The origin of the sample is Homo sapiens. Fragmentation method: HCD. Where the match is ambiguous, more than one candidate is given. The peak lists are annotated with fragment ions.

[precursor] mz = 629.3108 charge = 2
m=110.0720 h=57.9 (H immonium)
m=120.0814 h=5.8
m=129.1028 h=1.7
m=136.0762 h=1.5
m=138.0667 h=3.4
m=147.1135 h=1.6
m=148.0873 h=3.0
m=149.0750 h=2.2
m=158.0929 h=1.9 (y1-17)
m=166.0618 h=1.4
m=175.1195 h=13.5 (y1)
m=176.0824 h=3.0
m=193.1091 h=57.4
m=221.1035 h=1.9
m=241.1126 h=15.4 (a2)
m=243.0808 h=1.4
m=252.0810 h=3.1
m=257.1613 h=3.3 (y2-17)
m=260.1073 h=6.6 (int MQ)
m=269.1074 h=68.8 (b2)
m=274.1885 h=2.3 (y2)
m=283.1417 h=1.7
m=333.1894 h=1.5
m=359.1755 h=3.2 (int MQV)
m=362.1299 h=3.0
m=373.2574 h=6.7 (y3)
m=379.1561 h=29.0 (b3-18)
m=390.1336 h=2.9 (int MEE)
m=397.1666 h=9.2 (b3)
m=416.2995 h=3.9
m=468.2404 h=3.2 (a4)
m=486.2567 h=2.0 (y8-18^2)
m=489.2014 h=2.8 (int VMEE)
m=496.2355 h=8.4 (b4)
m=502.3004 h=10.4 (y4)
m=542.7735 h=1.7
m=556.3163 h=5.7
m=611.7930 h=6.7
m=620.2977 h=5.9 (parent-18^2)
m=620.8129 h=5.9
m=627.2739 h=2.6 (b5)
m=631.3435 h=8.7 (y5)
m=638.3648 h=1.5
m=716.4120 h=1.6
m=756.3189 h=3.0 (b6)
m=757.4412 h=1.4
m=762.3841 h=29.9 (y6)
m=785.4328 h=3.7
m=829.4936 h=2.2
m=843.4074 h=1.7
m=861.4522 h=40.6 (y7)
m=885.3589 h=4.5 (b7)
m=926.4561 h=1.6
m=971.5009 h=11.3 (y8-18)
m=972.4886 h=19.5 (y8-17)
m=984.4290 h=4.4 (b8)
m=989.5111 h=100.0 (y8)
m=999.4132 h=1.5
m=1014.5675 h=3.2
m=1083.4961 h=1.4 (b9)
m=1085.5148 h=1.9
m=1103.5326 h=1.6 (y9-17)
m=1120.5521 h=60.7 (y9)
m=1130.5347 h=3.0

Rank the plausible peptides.
1. HMQVMEEVVR, 99%

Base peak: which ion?
At m/z 989.5111 the ion is y8, which denotes the last 8 residues (QVMEEVVR), charge 1+.

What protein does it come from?
Beta-glucuronidase (GUSB, P08236), residues 426 to 435.

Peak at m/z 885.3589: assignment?
m/z 885.3589 is identified as b7, representing the first 7 residues (HMQVMEE), charge 1+.